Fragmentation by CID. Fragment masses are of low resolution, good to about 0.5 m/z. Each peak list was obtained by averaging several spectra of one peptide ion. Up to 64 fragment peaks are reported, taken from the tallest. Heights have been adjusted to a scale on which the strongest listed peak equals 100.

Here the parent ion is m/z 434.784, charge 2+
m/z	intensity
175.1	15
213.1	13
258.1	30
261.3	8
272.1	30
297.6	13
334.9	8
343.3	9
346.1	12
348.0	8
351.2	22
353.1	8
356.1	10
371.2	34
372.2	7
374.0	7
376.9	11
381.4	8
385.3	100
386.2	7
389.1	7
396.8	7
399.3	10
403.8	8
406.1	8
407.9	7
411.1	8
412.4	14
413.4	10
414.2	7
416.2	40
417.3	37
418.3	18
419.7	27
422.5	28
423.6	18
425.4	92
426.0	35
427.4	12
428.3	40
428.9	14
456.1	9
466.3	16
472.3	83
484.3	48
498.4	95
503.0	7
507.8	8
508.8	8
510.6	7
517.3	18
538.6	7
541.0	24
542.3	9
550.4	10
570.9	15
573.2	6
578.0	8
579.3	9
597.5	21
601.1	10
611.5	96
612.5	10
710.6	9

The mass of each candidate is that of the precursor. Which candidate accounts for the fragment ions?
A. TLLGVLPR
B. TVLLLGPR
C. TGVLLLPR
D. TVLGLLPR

Choice C, TGVLLLPR. How many b and y ions match? 6 for A, 5 for B, 11 for C and 8 for D.

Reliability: high, 99%
Ion assignments: [(175.1, "y1"), (258.1, "b3"), (272.1, "y2"), (371.2, "b4"), (372.2, "b4 13C"), (385.3, "y3"), (386.2, "y3 13C"), (425.4, "parent-H2O²⁺"), (466.3, "b5-H2O"), (484.3, "b5"), (498.4, "y4"), (579.3, "b6-H2O"), (597.5, "b6"), (611.5, "y5"), (612.5, "y5 13C"), (710.6, "y6")]